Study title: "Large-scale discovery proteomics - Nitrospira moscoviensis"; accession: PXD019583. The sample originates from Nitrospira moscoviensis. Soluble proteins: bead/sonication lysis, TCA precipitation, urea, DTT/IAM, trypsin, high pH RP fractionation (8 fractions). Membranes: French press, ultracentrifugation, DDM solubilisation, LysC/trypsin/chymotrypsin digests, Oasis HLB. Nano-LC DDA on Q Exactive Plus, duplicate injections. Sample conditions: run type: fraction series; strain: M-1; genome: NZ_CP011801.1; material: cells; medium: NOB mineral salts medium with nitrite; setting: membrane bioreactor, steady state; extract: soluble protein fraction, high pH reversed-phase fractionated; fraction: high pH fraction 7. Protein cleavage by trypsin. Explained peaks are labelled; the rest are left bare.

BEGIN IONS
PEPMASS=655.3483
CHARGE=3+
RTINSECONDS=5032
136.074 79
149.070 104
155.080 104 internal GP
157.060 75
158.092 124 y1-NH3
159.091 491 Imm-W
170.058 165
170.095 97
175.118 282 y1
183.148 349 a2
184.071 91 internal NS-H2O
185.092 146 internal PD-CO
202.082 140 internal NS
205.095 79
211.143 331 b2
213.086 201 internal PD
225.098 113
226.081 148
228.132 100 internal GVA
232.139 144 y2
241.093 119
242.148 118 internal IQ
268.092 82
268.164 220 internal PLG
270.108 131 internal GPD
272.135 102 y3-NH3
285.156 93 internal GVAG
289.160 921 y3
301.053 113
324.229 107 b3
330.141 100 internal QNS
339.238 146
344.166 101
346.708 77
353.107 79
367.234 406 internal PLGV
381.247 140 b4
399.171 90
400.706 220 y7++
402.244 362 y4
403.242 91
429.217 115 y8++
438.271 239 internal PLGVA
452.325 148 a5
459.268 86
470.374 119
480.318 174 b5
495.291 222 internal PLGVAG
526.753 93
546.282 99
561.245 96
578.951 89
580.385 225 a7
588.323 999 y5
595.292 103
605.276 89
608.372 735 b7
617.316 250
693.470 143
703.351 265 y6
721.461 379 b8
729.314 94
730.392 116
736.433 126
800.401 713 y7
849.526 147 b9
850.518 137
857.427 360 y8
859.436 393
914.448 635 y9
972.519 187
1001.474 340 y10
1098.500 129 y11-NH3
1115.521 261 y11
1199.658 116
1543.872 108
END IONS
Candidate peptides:
1. IPLGVAGIQNSGGPDWLGGR	99%
Elemental formula: C87H138N26O26
Precursor error: -2.3 ppm
Cleavages seen: 17 of 19
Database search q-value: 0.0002
From protein: Protein TolB (tolB, A0A0K2GGW8)
Residues: 40-59
Precursor neutral mass: 1963.023 Da
Order not shown by the fragments: I1-P2, A6-G7